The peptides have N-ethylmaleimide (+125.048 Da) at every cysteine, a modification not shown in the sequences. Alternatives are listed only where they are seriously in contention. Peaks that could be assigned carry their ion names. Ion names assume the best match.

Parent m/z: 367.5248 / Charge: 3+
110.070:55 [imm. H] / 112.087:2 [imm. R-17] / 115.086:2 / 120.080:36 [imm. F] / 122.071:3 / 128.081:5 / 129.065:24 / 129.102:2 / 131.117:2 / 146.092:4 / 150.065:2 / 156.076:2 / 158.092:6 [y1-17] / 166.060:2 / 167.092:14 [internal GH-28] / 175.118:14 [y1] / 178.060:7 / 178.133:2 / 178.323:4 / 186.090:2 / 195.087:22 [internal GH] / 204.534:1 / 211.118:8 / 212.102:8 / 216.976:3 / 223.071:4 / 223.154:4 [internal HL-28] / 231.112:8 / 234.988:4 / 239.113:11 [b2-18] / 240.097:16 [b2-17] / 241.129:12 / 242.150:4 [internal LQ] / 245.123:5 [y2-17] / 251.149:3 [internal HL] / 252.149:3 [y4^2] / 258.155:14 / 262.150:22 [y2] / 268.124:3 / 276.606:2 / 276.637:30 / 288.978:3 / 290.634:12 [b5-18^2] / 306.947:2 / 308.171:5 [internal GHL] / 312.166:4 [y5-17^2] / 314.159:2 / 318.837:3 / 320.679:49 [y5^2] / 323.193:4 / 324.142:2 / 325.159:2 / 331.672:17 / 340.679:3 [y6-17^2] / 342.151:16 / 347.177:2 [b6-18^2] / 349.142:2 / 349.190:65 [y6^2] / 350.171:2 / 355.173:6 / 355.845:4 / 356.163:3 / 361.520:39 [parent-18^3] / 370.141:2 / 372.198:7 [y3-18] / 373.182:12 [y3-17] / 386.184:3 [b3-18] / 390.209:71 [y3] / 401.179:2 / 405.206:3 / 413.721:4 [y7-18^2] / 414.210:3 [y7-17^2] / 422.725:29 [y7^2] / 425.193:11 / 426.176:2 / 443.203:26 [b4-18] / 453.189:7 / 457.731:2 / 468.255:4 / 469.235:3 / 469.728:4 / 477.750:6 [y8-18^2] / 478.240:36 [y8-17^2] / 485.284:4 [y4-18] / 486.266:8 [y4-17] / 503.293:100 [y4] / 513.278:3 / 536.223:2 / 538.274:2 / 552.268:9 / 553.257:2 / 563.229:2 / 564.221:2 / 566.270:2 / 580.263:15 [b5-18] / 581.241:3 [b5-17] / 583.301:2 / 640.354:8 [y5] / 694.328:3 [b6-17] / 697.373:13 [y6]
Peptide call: QQFGHLQSR
Reliability: 99%
Theoretical neutral mass: 1099.5523 Da; Mass error: +0.3 ppm; Matched intensity: 72%; Backbone bonds with an ion: 7 of 8; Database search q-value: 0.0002; Observed mass: 1099.553 Da

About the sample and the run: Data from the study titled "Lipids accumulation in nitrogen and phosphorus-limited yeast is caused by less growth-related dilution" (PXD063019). Species listed for the study: Yarrowia lipolytica and Rhodotorula toruloides. The protease here was trypsin. Fragmentation was done with HCD.